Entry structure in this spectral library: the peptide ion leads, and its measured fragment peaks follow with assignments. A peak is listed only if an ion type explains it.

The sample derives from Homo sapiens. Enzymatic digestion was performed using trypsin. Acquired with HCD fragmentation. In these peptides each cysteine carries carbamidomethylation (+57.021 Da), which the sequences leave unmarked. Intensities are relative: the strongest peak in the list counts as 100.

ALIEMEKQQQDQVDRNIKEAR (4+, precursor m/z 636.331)
157.133[53] = a2
185.128[36] = b2
199.180[4] = int(LI-CO)
215.139[4] = int(IE-CO)
227.175[2] = int(LI)
243.133[10] = int(IE)
246.155[8] = y2
296.178[3] = y7^3
298.212[9] = b3
427.254[4] = b4
443.763[3] = y7^2
503.293[1] = y4
550.811[2] = y9^2
590.300[24] = y19^4
590.550[31] = y19^4+i
614.841[8] = y10^2
618.572[6] = y20^4
618.822[7] = y20^4+i
619.328[9] = y15^3
631.827[2] = precursor-H2O^4
632.075[2] = precursor-NH3^4
632.326[2] = precursor-NH3^4+i
632.577[3] = precursor-NH3^4+2i
662.342[14] = y16^3
672.354[9] = y11^2
706.022[50] = y17^3
727.868[2] = y12-NH3^2
736.383[6] = y12^2
749.037[93] = y18^3
786.732[100] = y19^3
791.899[1] = y13-NH3^2
800.414[4] = y13^2
824.427[4] = y20^3
864.443[7] = y14^2
928.490[3] = y15^2
993.011[2] = y16^2
993.512[3] = y16^2+i
1058.528[2] = y17^2
Match probability: 0.99

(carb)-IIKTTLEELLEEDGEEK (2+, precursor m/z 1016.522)
129.102[100] = a1
130.086[4] = y1-NH3
147.112[8] = y1
157.097[23] = b1
199.180[6] = int(LL-CO)
215.139[3] = int(TL)
227.174[4] = int(LL)
242.185[25] = a2
243.133[5] = int(LE)
258.144[13] = y2-H2O
259.091[5] = int(EE)
270.180[9] = b2
276.154[12] = y2
302.099[3] = int(EDG)
343.233[3] = int(IKT)
372.175[6] = int(LEE)
387.187[3] = y3-H2O
431.138[3] = int(EEDG)
444.279[4] = int(IKTT)
445.226[4] = int(TTLE)
462.217[33] = y4
473.221[4] = int(TLEE)
481.312[5] = b4-H2O
485.259[5] = int(LEEL)
499.321[7] = b4
577.244[17] = y5
582.360[4] = b5-H2O
688.277[5] = y6-H2O
706.286[20] = y6
817.318[6] = y7-H2O
835.328[23] = y7
881.929[10] = y15^2
948.412[19] = y8
1061.496[15] = y9
1172.534[3] = y10-H2O
1190.536[11] = y10
1319.581[21] = y11
1432.663[14] = y12
1533.709[17] = y13
1616.750[7] = y14-H2O
1634.758[29] = y14
1762.849[5] = y15
Match probability: 0.99

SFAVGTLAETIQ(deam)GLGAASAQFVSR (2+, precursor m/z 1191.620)
175.118[6] = y1
207.113[7] = a2
235.108[9] = b2
262.150[18] = y2
306.143[35] = b3
361.218[7] = y3
405.210[7] = b4
444.227[5] = b5-H2O
508.288[20] = y4
545.276[14] = b6-H2O
563.281[6] = b6
636.346[7] = y5
658.357[23] = b7-H2O
676.363[15] = b7
707.380[14] = y6
729.388[16] = b8-H2O
747.408[9] = b8
794.425[33] = y7
858.431[7] = b9-H2O
865.453[36] = y8
936.486[32] = y9
959.483[22] = b10-H2O
977.505[8] = b10
993.513[95] = y10
1106.595[16] = y11
1163.614[99] = y12
1276.632[6] = b13
1292.655[100] = y13
1405.747[37] = y14
1506.778[49] = y15
1635.831[58] = y16
1706.868[63] = y17
1819.943[9] = y18
1978.000[24] = y20
Match probability: 0.99

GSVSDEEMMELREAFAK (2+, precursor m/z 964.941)
145.061[15] = b2
147.112[71] = y1
159.113[34] = int(SV-CO)
187.107[46] = int(SV)
200.139[15] = y2-H2O
201.123[13] = y2-NH3
203.066[27] = int(SD)
218.150[87] = y2
226.118[84] = b3-H2O
244.129[30] = b3
245.075[22] = int(DE)
313.148[11] = b4-H2O
331.159[11] = b4
332.108[15] = int(SDE)
365.218[26] = y3
374.116[10] = int(DEE)
436.254[15] = y4
461.149[10] = int(SDEE)
721.398[28] = y6
742.353[26] = y12^2
799.860[11] = y13^2
834.486[54] = y7
843.373[45] = y14^2
956.436[30] = precursor-NH3^2
1094.561[100] = y9
1225.608[88] = y10
1337.639[12] = y11-NH3
1354.644[87] = y11
1465.656[12] = y12-H2O
1483.697[52] = y12
1493.630[12] = b13
1598.735[50] = y13
1667.747[12] = y14-H2O
1683.737[29] = a15
1685.753[91] = y14
1711.728[10] = b15
1712.745[15] = b15+i
1754.772[10] = a16
1755.770[13] = a16+i
1782.760[13] = b16
Match probability: 0.99

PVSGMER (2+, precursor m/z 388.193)
158.093[1] = y1-NH3
169.134[54] = a2
175.119[9] = y1
197.129[11] = b2
276.102[1] = int(SGM)
284.160[2] = b3
287.135[2] = y2-NH3
379.184[1] = precursor-H2O^2
405.143[2] = int(SGME)
435.202[1] = y3
492.224[7] = y4
561.248[2] = y5-H2O
562.230[3] = y5-NH3
579.256[100] = y5
678.324[36] = y6
Match probability: 0.99